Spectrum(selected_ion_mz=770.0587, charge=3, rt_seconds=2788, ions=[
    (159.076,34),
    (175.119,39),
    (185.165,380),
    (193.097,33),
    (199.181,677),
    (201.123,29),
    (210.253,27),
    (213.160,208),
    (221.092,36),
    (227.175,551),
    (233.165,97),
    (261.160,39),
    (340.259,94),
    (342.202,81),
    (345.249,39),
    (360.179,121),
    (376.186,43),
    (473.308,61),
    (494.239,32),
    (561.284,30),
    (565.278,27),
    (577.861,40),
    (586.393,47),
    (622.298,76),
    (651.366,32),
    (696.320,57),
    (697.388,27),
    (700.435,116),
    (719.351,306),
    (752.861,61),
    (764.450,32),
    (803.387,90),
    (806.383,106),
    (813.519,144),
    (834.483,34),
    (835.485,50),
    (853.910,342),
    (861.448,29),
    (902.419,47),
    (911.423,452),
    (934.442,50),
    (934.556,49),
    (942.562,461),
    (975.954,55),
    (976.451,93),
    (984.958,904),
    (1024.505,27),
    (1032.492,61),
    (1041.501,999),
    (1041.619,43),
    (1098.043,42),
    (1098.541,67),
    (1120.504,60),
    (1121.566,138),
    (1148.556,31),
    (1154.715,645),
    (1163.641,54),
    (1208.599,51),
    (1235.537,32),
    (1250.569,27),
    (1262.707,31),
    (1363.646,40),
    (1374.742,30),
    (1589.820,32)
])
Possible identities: {"LIIFDTTLRDGEQSPGASMTR": 0.99}
Modifications: none
Calculated mass: 2307.1529 Da
Precursor error: +0.6 ppm
Bonds covered: 17 of 20
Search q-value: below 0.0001
Organism: Cupriavidus necator
Order not shown by the fragments: G11-E12, S18-T20
Peak annotations:
y1+	175.119
y4+	494.239
y5+	565.278
y6+	622.298
y7+	719.351
y7++	360.179
y8+	806.383
y9+	934.442
y11+	1120.504
y12+	1235.537
y13++	696.320
y14++	752.861
y15++	803.387
y16++	853.910
y17++	911.423
y18++	984.958
y19++	1041.501
y20++	1098.043
b2+	227.175
b3+	340.259
b14+	1589.820
y17-H2O++	902.419
y18-H2O++	975.954
y18-NH3++	976.451
y19-H2O++	1032.492
a2+	199.181
int. AS	159.076
int. IF-CO	233.165
int. IF	261.160
int. IFD	376.186
y20++ isotope	1098.541

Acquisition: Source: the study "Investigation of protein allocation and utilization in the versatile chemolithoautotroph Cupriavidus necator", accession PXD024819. Organism: Cupriavidus necator H16. Sample conditions: strain: H16 (DSM 428); genome: GCA_000009285.2; material: whole cells; setting: chemostat steady state; medium: minimal medium, ammonium limitation (fructose carbon source); dilution rate: 0.25 per hour. Digest: trypsin. The instrument was Q Exactive HF, and the fragmentation method was HCD.